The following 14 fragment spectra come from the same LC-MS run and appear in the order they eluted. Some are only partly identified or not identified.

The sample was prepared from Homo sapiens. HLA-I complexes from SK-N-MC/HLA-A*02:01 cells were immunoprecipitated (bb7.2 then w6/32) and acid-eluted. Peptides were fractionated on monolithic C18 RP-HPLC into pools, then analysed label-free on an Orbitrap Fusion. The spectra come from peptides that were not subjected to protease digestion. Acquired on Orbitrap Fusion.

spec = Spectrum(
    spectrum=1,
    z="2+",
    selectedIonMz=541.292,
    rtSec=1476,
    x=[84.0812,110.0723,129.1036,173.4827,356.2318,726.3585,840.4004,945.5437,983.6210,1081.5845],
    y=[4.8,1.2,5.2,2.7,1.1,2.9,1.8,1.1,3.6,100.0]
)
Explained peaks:
84.08 imm K-NH3
356.23 b3
726.36 y6
840.40 y7
Possible sequences:
- KLNPYAKTM[Oxidation]	0.90
Calculated mass: 1080.5638 Da; Matched intensity: 9%; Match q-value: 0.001; Protein's organism: Homo sapiens

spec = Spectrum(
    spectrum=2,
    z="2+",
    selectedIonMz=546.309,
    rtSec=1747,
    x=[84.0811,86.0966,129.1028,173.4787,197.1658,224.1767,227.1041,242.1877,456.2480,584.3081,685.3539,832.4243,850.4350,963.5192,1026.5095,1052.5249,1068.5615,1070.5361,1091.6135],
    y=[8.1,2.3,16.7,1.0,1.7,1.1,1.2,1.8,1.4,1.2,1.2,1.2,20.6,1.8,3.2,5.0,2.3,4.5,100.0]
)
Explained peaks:
84.08 imm K-NH3
86.10 imm L/I
224.18 b2-H2O
242.19 b2
832.42 y7-H2O
850.44 y7
963.52 y8
1091.61 prec
Possible sequences:
- KLPEKTQTF	0.85
Calculated mass: 1090.6023 Da; Matched intensity: 78%; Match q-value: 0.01; Protein's organism: Homo sapiens

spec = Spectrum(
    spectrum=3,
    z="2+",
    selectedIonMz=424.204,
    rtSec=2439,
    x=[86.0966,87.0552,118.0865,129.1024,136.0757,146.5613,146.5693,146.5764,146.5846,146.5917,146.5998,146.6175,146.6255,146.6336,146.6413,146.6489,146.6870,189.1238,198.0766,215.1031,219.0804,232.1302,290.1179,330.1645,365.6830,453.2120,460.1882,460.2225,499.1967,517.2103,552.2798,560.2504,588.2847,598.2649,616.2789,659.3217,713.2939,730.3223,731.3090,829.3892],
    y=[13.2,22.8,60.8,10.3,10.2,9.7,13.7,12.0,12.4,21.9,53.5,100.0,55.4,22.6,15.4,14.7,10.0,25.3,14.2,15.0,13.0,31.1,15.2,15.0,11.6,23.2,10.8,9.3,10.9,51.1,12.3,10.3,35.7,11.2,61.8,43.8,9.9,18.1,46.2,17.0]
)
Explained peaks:
87.06 imm N
118.09 y1
215.10 y2-NH3
232.13 y2
453.21 b6-CH4SO
460.19 b5
499.20 b6-H2O
517.21 b6
552.28 b7-CH4SO
588.28 a7
598.26 b7-H2O
616.28 b7
713.29 b8-NH3
730.32 b8
Possible sequences:
- M[Oxidation]GPSAGVNV	0.90
Calculated mass: 846.3906 Da; Matched intensity: 39%; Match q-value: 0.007; Protein's organism: Homo sapiens

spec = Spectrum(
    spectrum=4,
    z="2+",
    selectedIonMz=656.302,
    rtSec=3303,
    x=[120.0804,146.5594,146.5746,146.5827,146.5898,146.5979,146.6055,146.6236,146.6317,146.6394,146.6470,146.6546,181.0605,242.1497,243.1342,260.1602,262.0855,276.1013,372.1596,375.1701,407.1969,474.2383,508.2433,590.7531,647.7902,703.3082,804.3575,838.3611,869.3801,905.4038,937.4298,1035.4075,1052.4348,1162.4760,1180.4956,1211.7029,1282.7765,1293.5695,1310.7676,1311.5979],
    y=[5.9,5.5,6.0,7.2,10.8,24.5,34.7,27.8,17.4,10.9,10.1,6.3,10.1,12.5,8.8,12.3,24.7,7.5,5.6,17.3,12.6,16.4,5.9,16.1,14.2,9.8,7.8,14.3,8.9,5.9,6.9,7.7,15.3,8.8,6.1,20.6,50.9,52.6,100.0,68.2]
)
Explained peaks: -
Possible sequences: no confident match

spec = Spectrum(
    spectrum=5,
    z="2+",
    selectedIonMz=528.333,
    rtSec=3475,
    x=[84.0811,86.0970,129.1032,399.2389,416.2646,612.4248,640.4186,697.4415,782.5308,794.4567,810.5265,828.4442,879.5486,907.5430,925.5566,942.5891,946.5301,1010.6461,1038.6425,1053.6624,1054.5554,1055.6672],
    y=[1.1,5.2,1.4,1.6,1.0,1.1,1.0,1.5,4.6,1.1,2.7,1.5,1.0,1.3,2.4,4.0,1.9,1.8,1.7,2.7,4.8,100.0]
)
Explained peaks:
84.08 imm K-NH3
86.10 imm L/I
399.24 b3
640.42 b5
697.44 b6
810.53 b7
907.54 b8-NH3
Possible sequences:
- RLEKIGLNL	0.80

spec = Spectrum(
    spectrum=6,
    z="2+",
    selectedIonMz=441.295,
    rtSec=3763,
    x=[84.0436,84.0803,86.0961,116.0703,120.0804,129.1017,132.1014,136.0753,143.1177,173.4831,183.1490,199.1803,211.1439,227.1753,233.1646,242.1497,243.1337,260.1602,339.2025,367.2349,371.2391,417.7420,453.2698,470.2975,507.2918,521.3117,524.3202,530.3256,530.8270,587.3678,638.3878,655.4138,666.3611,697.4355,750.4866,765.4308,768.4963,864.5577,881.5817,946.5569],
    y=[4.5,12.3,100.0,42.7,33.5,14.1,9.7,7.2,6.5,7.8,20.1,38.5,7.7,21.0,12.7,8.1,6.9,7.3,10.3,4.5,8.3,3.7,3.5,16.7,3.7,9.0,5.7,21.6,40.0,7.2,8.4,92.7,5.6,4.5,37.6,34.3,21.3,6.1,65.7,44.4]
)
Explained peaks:
84.04 imm Q-NH3
84.08 imm K-NH3
86.10 imm L/I
132.10 y1
183.15 int(PI-CO)
199.18 a2
211.14 int(PI)
227.18 b2
242.15 y2-H2O
243.13 y2-NH3
260.16 y2
339.20 int(PIQ)
367.23 b7-NH3^2
453.27 y4-NH3
470.30 y4
638.39 y6-NH3
655.41 y6
750.49 b7
768.50 y7
881.58 prec
Possible sequences:
- LLGKPIQL	0.85
Calculated mass: 880.5746 Da; Matched intensity: 61%; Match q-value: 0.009; Protein's organism: Homo sapiens

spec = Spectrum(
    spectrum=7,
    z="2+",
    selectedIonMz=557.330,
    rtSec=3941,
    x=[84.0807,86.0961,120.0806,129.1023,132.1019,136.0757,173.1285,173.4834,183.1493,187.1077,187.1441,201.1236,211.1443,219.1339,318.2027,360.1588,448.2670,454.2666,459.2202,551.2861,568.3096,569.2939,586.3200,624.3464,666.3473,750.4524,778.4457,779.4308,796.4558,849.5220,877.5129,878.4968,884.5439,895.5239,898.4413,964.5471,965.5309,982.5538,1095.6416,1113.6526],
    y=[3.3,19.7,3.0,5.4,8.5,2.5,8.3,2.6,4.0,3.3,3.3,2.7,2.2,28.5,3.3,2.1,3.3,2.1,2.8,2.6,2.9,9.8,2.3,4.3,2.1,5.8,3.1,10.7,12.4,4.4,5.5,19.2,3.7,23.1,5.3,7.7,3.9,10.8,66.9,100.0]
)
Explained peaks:
84.08 imm K-NH3
86.10 imm L/I
132.10 y1
183.15 int(PI-CO)
187.11 int(VS)
201.12 y2-H2O
211.14 int(PI)
219.13 y2
318.20 y3
448.27 b8^2
454.27 b4-NH3
568.31 b5-H2O
569.29 b5-NH3
586.32 b5
666.35 b6-NH3
778.45 b7-H2O
779.43 b7-NH3
796.46 b7
877.51 b8-H2O
878.50 b8-NH3
884.54 y8
895.52 b8
964.55 b9-H2O
965.53 b9-NH3
982.55 b9
1113.65 prec
Possible sequences:
- QTLKDPIVSI	0.98
Calculated mass: 1112.6441 Da; Matched intensity: 71%; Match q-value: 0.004; Protein's organism: Homo sapiens

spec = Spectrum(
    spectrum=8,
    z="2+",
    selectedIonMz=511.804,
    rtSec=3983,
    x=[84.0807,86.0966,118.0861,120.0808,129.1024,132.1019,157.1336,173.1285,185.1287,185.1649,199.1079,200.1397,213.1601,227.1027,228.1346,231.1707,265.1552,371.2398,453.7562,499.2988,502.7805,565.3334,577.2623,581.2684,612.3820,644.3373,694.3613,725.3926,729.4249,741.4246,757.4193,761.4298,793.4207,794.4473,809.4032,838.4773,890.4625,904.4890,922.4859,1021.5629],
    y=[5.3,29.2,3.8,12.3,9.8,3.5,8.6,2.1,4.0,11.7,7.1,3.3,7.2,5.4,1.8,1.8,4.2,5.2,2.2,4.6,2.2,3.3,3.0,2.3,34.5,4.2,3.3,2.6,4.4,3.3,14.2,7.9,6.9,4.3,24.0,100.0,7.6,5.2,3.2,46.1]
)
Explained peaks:
86.10 imm L/I
132.10 y1
157.13 a2
185.13 b2
199.11 int(PE-CO)
200.14 int(NL-CO)
227.10 int(PE)
228.13 int(NL)
612.38 y5
741.42 y6
838.48 y7
Possible sequences:
- AIPEPNLRL	0.85
Calculated mass: 1021.5920 Da; Matched intensity: 48%; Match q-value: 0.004; Protein's organism: Homo sapiens

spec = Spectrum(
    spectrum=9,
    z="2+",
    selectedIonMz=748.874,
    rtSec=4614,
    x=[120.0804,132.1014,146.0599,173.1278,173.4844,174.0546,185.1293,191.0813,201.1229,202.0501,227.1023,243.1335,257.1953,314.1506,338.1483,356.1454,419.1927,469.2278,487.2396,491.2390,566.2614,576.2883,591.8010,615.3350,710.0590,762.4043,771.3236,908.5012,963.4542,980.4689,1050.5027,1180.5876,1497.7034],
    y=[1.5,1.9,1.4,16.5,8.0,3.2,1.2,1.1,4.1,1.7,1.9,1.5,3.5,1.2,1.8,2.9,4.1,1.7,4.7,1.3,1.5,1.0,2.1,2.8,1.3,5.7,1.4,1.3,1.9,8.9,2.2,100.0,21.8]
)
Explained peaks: -
Possible sequences: unassigned

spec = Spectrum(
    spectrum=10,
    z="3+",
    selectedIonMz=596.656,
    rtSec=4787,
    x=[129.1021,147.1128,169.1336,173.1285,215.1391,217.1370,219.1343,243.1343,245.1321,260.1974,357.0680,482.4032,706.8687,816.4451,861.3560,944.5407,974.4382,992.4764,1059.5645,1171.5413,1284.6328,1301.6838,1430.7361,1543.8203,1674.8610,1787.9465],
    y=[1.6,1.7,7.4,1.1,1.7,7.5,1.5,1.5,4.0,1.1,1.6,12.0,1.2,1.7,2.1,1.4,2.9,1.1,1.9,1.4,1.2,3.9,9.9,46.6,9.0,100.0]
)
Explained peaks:
129.10 y1-H2O
147.11 y1
217.14 a2
245.13 b2
260.20 y2
706.87 y12-H2O^2
816.45 y7
944.54 y8
1059.56 y9
1301.68 y11
1430.74 y12
1543.82 y13
1674.86 y14
1787.95 prec
Possible sequences:
- LMLEELDKAQEDILK	0.99
Calculated mass: 1786.9387 Da; Matched intensity: 84%; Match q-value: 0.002; Protein's organism: Homo sapiens

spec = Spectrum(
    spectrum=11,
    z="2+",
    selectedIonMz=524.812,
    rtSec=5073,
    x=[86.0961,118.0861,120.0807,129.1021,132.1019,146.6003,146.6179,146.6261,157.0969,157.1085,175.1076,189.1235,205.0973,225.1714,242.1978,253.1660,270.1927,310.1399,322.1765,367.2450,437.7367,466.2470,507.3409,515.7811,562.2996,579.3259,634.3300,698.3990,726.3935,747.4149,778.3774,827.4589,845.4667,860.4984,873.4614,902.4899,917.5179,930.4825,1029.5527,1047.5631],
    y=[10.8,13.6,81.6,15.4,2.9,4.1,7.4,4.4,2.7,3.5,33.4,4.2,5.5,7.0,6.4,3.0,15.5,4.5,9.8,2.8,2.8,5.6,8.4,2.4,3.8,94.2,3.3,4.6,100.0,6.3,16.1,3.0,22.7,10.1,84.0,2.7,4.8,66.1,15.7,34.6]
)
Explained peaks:
86.10 imm L/I
132.10 y1
189.12 y2
634.33 b6
747.41 b7
860.50 b8
917.52 b9
Possible sequences:
- GRSYAVLLGI	0.45
- SLHPAQLLGL	0.20
- RLSVYGALGI	0.15
The evidence is split between these peptides.
Further peaks fit a co-eluting peptide: RLPPDFFGV (2+), giving y1 118.09, y2 175.11, b2 270.19, y3 322.18, b3 367.25, b5 579.33, b6 726.39, y7 778.38, b7 873.46, b8 930.48

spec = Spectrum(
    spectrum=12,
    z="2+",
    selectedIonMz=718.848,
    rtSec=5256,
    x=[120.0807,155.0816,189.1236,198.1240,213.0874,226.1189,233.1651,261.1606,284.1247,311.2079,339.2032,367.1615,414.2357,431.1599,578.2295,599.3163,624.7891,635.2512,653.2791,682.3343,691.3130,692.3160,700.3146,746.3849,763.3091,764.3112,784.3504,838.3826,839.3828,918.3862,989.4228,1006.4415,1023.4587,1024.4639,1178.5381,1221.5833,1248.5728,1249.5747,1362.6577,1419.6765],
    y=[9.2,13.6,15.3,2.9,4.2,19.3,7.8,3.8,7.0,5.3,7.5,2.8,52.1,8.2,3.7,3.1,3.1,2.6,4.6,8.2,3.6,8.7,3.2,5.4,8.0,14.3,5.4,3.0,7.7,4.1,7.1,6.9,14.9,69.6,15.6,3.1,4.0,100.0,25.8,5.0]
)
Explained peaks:
120.08 imm F
189.12 y2
226.12 int(PGA)
233.17 a2
261.16 b2
284.12 int(PDA)
339.20 int(PGAL)
414.24 y5
431.16 int(PDAM[Oxidation])
578.23 int(PDAM[Oxidation]F)
599.32 y7
635.25 int(PDAM[Oxidation]FG)
691.31 b6
746.38 y8
838.38 b7
1006.44 b9-NH3
1023.46 b9
1248.57 b12
Possible sequences:
- FLPDAM[Oxidation]FGQPGALG	0.90
Calculated mass: 1435.6806 Da; Matched intensity: 36%; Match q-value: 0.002; Protein's organism: Homo sapiens

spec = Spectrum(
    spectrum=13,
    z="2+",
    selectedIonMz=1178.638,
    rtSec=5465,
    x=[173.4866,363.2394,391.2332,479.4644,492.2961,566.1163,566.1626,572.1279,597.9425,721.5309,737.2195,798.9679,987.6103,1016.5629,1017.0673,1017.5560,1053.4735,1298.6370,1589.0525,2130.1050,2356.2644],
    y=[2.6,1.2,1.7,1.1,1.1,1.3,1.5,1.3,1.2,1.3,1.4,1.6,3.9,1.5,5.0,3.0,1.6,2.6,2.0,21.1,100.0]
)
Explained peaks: -
Possible sequences: no peptide assigned

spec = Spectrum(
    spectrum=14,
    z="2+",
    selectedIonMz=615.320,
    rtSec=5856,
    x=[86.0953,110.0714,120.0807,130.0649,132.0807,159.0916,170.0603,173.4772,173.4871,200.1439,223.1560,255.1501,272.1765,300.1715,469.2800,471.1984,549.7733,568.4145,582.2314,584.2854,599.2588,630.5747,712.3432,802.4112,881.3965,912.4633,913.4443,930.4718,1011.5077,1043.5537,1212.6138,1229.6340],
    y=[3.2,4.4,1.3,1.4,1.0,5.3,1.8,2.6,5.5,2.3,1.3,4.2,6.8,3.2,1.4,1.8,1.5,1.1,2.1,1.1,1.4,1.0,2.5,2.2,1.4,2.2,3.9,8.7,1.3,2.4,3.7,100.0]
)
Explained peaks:
86.10 imm L/I
110.07 imm H
120.08 imm F
159.09 imm W
272.18 a2
300.17 b2
469.28 y4
471.20 int(DAFH)
549.77 b9^2
802.41 y7
881.40 b7-NH3
912.46 y8-H2O
913.44 y8-NH3
930.47 y8
1011.51 b8
1043.55 y9
1229.63 prec
Possible sequences:
- WLQDAFHISL	0.99
Calculated mass: 1228.6241 Da; Matched intensity: 82%; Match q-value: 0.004; Protein's organism: Homo sapiens